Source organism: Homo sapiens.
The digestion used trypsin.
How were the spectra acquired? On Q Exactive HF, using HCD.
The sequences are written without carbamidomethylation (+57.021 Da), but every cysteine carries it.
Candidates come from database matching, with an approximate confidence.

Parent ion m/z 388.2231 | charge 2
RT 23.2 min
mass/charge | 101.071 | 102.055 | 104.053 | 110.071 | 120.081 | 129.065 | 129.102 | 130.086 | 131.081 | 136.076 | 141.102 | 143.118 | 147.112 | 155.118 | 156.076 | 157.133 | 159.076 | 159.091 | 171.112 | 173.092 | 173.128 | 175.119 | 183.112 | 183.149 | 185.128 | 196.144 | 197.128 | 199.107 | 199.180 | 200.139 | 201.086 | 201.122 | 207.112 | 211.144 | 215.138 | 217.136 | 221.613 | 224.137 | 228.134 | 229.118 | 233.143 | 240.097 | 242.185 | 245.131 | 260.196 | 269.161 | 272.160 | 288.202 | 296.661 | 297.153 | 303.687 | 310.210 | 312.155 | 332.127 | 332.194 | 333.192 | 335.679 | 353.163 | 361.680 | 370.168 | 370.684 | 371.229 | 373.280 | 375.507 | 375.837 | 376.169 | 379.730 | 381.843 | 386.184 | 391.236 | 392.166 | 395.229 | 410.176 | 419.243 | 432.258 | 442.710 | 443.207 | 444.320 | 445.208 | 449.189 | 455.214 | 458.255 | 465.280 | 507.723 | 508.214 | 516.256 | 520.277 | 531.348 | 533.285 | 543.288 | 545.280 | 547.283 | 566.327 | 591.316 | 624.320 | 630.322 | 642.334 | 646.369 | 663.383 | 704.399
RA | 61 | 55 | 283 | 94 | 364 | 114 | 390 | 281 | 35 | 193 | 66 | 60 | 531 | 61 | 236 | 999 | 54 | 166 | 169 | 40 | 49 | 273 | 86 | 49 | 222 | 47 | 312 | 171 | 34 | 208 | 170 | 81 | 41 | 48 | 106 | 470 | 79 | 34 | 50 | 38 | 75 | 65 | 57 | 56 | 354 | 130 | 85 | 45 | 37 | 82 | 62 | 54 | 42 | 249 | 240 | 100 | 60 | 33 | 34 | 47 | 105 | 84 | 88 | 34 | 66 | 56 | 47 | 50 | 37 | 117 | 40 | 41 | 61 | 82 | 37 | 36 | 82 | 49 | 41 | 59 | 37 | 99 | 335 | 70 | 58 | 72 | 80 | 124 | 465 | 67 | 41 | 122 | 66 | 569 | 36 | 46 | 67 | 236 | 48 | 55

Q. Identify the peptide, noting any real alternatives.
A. ALAEMLK
P(correct): 98%

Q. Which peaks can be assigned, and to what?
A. 102.055 (immonium E), 104.053 (immonium M), 129.102 (y1-H2O), 130.086 (y1-NH3), 147.112 (y1), 157.133 (a2), 185.128 (b2), 242.185 (y2-H2O), 260.196 (y2), 332.127 (internal-AEM), 391.236 (y3), 445.208 (internal-LAEM), 520.277 (y4), 591.316 (y5), 704.399 (y6)